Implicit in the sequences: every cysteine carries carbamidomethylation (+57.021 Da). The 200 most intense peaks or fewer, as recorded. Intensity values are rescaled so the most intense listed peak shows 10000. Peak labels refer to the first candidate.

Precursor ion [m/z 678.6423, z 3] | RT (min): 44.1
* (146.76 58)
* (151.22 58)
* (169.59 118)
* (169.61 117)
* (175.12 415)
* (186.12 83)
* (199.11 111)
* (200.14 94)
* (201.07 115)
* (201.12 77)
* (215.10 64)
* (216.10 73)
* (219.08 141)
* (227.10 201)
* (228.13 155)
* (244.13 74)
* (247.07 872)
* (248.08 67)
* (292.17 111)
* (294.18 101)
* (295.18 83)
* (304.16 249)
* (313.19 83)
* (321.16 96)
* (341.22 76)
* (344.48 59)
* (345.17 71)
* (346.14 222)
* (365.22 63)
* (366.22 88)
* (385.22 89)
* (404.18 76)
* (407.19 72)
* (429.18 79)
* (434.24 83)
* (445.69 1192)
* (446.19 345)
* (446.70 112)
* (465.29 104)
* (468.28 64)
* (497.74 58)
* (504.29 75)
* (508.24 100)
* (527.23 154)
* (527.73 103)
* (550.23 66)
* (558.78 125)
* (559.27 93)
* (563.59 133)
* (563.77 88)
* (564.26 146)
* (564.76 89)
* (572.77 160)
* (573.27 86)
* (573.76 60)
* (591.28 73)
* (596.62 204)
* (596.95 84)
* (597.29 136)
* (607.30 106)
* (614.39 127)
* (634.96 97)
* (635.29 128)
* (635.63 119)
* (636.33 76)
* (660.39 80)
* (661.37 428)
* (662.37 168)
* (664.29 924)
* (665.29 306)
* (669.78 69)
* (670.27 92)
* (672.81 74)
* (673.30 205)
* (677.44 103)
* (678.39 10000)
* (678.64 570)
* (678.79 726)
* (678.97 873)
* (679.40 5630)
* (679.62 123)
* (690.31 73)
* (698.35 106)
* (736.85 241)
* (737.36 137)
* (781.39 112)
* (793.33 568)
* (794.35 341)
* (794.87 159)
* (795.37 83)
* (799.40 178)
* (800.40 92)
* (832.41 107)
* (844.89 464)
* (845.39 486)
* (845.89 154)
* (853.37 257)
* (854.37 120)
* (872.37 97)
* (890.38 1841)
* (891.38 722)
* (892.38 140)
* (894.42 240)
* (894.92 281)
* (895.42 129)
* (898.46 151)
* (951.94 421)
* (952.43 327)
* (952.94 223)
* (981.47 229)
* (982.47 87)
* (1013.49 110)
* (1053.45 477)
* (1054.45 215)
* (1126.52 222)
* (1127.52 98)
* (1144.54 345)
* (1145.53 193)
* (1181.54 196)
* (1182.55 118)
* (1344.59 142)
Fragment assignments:
mz,ion
175.12,y1 +R
304.16,y2 +E
664.29,y6
793.33,y7 +E
890.38,y8 +P
445.69,y8(2+)
1053.45,y9 +Y
527.23,y9(2+)
1181.54,y10 +K
591.28,y10(2+)
1344.59,y11 +Y
672.81,y11(2+)
736.85,y12(2+) +K
844.89,y14(2+) +TD
563.59,y14(3+)
894.42,y15(2+) +V
596.62,y15(3+)
951.94,y16(2+) +D
634.96,y16(3+)
247.07,b2 +MD
346.14,b3 +V
690.31,b6 +TDK
853.37,b7 +Y
981.47,b8 +K
1144.54,b9 +Y
572.77,b9(2+)
872.37,y8-H2O
429.18,b4-H2O
1126.52,b9-H2O
563.77,b9-H2O(2+)
219.08,a2
678.64,p(3+)
199.11,int. PE-CO
201.12,int. VT
215.10,int. DV
227.10,int. PE
244.13,int. DK
292.17,int. KY
345.17,int. TDK
407.19,int. DKY
508.24,int. TDKY
248.08,b2 iso1
446.19,y8(2+) iso1
446.70,y8(2+) iso2
527.73,y9(2+) iso1
573.27,b9(2+) iso1
596.95,y15(3+) iso1
597.29,y15(3+) iso2
665.29,y6 iso1
678.97,p(3+) iso1
737.36,y12(2+) iso1
845.39,y14(2+) iso1
845.89,y14(2+) iso2
854.37,b7 iso1
891.38,y8 iso1
892.38,y8 iso2
894.92,y15(2+) iso1
895.42,y15(2+) iso2
982.47,b8 iso1
1054.45,y9 iso1
1127.52,b9-H2O iso1
1182.55,y10 iso1
Call: MDVTDKYKYPEGSSEER
Confidence in the match: confident
Precursor error: +0.1 ppm
Matched intensity: 43%
Bond coverage: 12 of 16
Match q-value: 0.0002
Protein match: Protein-glutamine gamma-glutamyltransferase E (Tgm3, Q08189)
Location: 434-450
Neutral mass: 2032.905 Da
Order not shown by the fragments: T4-D5, G12-E15

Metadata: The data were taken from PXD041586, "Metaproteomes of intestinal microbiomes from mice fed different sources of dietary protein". Recorded for this sample: strain: C57BL/6J; material: feces; treatment: 20% casein protein diet. Enzyme: trypsin. Instrument used: Q Exactive HF. Fragmentation used: HCD.